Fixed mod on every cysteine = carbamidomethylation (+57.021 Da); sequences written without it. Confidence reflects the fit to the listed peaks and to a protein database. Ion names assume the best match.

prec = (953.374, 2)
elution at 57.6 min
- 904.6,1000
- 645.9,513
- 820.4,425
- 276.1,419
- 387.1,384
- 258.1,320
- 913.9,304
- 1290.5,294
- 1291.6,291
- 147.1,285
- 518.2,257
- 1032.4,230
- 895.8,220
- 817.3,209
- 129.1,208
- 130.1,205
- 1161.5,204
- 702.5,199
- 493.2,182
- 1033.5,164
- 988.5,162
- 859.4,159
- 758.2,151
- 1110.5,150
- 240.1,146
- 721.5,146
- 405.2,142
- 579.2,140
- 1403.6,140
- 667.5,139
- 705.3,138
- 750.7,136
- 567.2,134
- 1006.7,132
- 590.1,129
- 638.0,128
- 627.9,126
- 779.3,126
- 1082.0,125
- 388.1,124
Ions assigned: 276.1 y2, 405.2 y3, 518.2 y4, 590.1 b6, 705.3 b7, 820.4 b8, 129.1 y1-H2O, 258.1 y2-H2O, 387.1 y3-H2O, 859.4 y7-H3PO4, 988.5 y8-H3PO4, 667.5 y11-H3PO4++, 817.3 y14-H3PO4++, 1032.4 b10-H3PO4, 1161.5 b11-H3PO4, 1290.5 b12-H3PO4, 645.9 b12-H3PO4++, 1403.6 b13-H3PO4, 702.5 b13-H3PO4++, 147.1 y1 or a2, 904.6 prec-H3PO4++, 388.1 y3-H2O 13C, 1033.5 b10-H3PO4 13C, 1291.6 b12-H3PO4 13C
Sequence: SSGSRDDDET[Phospho]EELEEK (prob. 99%)
Elemental formula: C70H113N20O40P
Backbone bonds with an ion: 6 of 15
Source protein: Uncharacterized membrane protein TOS7 (TOS7, Q08157)
Neutral mass: 1904.733 Da
Order not shown by the fragments: S1-D6, E9-E12, E15-K16

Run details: Origin (species): Saccharomyces cerevisiae. For digestion, trypsin was used. Instrument for these spectra: Orbitrap Fusion Lumos. Expect fragment mass errors of up to 0.5 m/z.